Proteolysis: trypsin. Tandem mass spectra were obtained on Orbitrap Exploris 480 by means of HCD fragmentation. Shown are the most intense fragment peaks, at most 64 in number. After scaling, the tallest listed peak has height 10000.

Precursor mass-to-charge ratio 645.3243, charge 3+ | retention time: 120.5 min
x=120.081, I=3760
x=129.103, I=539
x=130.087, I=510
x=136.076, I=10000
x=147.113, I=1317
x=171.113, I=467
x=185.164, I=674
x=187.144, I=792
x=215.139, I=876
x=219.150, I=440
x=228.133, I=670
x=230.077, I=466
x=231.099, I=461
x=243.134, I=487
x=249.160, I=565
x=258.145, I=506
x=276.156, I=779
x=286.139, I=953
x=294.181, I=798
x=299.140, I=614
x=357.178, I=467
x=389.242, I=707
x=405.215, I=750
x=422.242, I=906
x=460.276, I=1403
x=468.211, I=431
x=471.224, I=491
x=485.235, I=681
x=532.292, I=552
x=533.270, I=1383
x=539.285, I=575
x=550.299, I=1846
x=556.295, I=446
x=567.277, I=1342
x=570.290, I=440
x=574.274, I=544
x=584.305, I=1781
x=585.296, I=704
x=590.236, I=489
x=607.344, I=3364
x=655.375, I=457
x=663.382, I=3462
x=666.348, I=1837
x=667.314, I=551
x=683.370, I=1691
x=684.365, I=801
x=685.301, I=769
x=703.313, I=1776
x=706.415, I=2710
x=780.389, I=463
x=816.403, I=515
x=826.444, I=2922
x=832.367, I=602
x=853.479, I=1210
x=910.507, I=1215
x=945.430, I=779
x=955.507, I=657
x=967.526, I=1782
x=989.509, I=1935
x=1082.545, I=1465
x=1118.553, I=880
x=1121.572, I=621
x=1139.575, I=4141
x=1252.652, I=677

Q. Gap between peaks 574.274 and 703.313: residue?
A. Taking the difference yields 129.039, in agreement with glutamate (E), residue mass 129.043.

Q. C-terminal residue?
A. K, that is, lysine.

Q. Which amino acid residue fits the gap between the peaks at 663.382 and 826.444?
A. The gap comes to 163.062. The residue that fits is tyrosine (Y), residue mass 163.063.

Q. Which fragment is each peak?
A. y1 +K = 147.113; y2 +F = 294.181; y3 +Q = 422.242; y4 +Q = 550.299; y5 +I = 663.382; y6 +Y = 826.444; y7 +Y = 989.509; y8 +E = 1118.553; b2 +IT = 215.139; b5 +TEE = 574.274; b6 +E = 703.313; b7 +I = 816.403; y1-H2O = 129.103; y1-NH3 = 130.087; y3-NH3 = 405.215; y4-H2O = 532.292; y4-NH3 = 533.270; b6-H2O = 685.301; a2 = 187.144; int(TE) = 231.099; int(EI) = 243.134; immonium F = 120.081; immonium Y = 136.076

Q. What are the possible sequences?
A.
- ITTEEEIEYYIQQFK - 0.99

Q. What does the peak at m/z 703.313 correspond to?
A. The ion b6 gives the peak at m/z 703.313; it corresponds to the first 6 residues (ITTEEE), charge 1+.

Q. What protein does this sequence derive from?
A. Bifunctional epoxide hydrolase 2 (Ephx2, P80299), residues 440 to 454.

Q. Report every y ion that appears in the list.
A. y1, y2, y3, y4, y5, y6, y7 and y8.

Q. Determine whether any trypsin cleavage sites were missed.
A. The peptide contains none.